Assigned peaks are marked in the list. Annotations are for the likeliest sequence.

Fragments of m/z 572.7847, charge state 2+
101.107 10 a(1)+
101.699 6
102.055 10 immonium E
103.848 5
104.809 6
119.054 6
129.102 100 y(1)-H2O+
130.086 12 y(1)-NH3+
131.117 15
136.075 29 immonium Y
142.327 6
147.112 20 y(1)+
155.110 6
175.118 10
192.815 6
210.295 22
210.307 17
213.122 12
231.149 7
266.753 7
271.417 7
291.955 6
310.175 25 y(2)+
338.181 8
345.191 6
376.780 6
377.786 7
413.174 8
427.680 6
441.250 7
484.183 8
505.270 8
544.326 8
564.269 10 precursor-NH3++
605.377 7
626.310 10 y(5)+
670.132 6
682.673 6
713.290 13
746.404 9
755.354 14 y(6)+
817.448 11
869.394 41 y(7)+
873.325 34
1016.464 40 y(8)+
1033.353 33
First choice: KFNETSQYK [0.99]
Mods: none | Theoretical neutral mass: 1143.5560 Da | Precursor error: -1.0 ppm | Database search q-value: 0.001 | Measured neutral mass: 1143.555 Da

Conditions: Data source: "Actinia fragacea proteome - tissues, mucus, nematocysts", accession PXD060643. Taxon: Actinia fragacea. The proteins had been digested by trypsin. Note that the instrument was Q Exactive HF.